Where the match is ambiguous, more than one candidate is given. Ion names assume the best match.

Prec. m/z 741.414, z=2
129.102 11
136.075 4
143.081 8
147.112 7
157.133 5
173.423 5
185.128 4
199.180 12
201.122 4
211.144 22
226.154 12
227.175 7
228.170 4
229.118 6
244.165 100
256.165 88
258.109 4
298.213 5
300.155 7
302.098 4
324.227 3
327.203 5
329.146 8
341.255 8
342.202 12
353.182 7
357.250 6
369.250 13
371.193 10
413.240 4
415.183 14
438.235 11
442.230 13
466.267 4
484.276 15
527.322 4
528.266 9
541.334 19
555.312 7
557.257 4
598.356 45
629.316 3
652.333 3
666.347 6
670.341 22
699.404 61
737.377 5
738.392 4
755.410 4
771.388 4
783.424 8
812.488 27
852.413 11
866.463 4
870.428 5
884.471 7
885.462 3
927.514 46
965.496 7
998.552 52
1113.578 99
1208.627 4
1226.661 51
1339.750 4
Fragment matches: y_1 +K = 147.112; y_2 +P = 244.165; y_3 +I = 357.250; y_5 +PS = 541.334; y_6 +G = 598.356; y_7 +T = 699.404; y_8 +I = 812.488; y_9 +D = 927.514; y_10 +A = 998.552; y_11 +D = 1113.578; y_12 +L = 1226.661; y_13 +I = 1339.750; b_2 +AA = 143.081; b_3 +I = 256.165; b_4 +L = 369.250; b_5 +D = 484.276; b_6 +A = 555.312; b_7 +D = 670.341; b_8 +I = 783.424; b_9 +T = 884.471; y_1-H2O = 129.102; y_2-H2O = 226.154; b_5-H2O = 466.267; b_7-H2O = 652.333; b_9-H2O = 866.463; a_3 = 228.170; a_4 = 341.255; a_6 = 527.322; internal AI-CO = 157.133; internal AI = 185.128; internal IL-CO = 199.180; internal SI = 201.122; internal IP = 211.144; internal IL = 227.175; internal LD = 229.118; internal AIL = 298.213; internal LDA = 300.155; internal DAD = 302.098; internal ILD = 342.202; internal AILD = 413.240; internal LDAD = 415.183
Peptide matches:
1. AAILDADITGPSIPK (0.99)
PTMs: none
Backbone bonds with an ion: 12 of 14
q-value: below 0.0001
From protein: Iron-sulfur cluster carrier protein (CLOSTASPAR_04198, C0D4K4)
Protein positions: 68-82
Organism: [Clostridium] asparagiforme
Order taken from the database: P11-S12

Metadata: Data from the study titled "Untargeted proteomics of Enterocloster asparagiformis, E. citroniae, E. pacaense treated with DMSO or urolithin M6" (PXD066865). Conditions of this sample: material: cell lysate; treatment: vehicle (DMSO); time: 4 h. Enzyme used for proteolysis: trypsin. These spectra were measured on Orbitrap Fusion.